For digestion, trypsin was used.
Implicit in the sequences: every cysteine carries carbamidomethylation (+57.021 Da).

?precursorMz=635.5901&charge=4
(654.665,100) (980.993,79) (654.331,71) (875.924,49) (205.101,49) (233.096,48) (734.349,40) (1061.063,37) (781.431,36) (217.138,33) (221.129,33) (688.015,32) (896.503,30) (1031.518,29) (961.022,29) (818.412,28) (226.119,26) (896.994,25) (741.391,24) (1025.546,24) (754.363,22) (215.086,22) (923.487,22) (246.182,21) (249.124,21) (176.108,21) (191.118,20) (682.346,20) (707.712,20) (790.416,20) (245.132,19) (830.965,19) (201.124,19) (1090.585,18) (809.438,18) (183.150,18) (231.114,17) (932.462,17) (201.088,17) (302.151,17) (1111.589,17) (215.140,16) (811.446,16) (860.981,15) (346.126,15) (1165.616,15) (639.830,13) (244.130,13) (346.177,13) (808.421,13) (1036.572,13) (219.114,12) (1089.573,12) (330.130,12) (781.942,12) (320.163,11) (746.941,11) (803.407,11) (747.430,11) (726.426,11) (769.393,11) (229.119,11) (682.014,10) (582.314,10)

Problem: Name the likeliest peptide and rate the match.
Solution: VAFTAEEAVEKAKELNSDVYVVK
Posterior probability: 99%

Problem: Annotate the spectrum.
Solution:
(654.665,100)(none) (980.993,79)(none) (654.331,71)(none) (875.924,49)(none) (205.101,49)(none) (233.096,48)(none) (734.349,40)(none) (1061.063,37)(y19^2+) (781.431,36)(none) (217.138,33)(none) (221.129,33)(none) (688.015,32)(none) (896.503,30)(y16^2+) (1031.518,29)(none) (961.022,29)(y17^2+) (818.412,28)(none) (226.119,26)(none) (896.994,25)(none) (741.391,24)(y20^3+) (1025.546,24)(y18^2+) (754.363,22)(none) (215.086,22)(none) (923.487,22)(y8) (246.182,21)(y2) (249.124,21)(none) (176.108,21)(none) (191.118,20)(none) (682.346,20)(none) (707.712,20)(y19^3+) (790.416,20)(y21^3+) (245.132,19)(none) (830.965,19)(none) (201.124,19)(none) (1090.585,18)(none) (809.438,18)(y7) (183.150,18)(none) (231.114,17)(none) (932.462,17)(none) (201.088,17)(none) (302.151,17)(internal AFT-H2O) (1111.589,17)(y20^2+) (215.140,16)(none) (811.446,16)(y14^2+) (860.981,15)(y15^2+) (346.126,15)(none) (1165.616,15)(y10) (639.830,13)(none) (244.130,13)(none) (346.177,13)(none) (808.421,13)(none) (1036.572,13)(y9) (219.114,12)(none) (1089.573,12)(none) (330.130,12)(internal AEE) (781.942,12)(none) (320.163,11)(internal AFT) (746.941,11)(none) (803.407,11)(none) (747.430,11)(none) (726.426,11)(none) (769.393,11)(none) (229.119,11)(none) (682.014,10)(none) (582.314,10)(none)

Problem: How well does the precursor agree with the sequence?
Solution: The calculated value is m/z 635.5877, and the resulting error is +3.8 ppm.

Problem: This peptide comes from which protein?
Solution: Succinate--CoA ligase [ADP-forming] subunit beta (sucC, P66871), residues 24 to 46.

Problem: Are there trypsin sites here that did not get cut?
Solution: 2 left uncut: after K11 and K13.